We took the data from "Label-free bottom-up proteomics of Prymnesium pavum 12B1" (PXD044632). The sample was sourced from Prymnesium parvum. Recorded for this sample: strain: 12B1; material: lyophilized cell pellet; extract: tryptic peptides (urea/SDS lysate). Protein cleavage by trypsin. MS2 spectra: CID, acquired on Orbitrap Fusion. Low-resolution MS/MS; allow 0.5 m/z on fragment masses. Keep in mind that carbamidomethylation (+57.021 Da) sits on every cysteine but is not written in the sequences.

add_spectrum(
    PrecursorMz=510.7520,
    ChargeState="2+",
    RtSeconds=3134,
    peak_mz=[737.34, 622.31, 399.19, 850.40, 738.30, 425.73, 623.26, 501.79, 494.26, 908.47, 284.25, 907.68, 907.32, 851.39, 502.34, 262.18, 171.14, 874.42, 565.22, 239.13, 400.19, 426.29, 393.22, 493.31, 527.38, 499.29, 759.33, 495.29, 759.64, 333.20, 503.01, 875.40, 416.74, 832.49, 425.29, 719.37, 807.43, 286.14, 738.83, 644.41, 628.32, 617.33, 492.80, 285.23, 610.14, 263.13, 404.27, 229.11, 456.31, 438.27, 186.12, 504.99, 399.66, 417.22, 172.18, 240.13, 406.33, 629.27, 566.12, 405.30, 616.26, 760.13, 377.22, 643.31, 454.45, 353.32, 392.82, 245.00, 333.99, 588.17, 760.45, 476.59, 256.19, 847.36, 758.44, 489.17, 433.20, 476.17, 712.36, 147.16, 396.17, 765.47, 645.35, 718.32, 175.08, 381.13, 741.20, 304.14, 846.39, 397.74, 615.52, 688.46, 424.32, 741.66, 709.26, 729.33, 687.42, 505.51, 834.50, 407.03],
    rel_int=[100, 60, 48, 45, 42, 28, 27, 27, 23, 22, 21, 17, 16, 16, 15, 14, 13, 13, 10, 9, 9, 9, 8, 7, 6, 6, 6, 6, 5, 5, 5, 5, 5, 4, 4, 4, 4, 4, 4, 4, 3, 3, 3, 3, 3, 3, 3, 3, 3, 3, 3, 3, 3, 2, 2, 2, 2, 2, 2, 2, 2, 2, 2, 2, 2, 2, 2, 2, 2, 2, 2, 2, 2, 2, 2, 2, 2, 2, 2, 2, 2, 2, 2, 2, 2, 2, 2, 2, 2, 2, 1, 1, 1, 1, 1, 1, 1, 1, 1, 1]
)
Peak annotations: y2 262.18; y3 393.22; y4 494.26; y5 565.22; y6 622.31; y7 737.34; y8 850.40; y8++ 425.73; y9 907.32; b2 171.14; b3 284.25; b4 399.19; b5 456.31; b6 527.38; b7 628.32; b8 759.33; b9 874.42; y7-H2O 719.37; y8-H2O 832.49; b5-H2O 438.27; a6 499.29; prec-H2O++ 501.79; y4 isotope 495.29; y5 isotope 566.12; y6 isotope 623.26; y7 isotope 738.30; y8 isotope 851.39; b9 isotope 875.40
Top hit: LGIDGATMDK [confident, 99%]
Modified residues: none; Elemental formula: C42H73N11O16S; Intensity explained: 70%; Backbone bonds with an ion: 9 of 9; Organism: Prymnesium parvum; Precursor neutral mass: 1019.489 Da; Residues the ladder does not order: none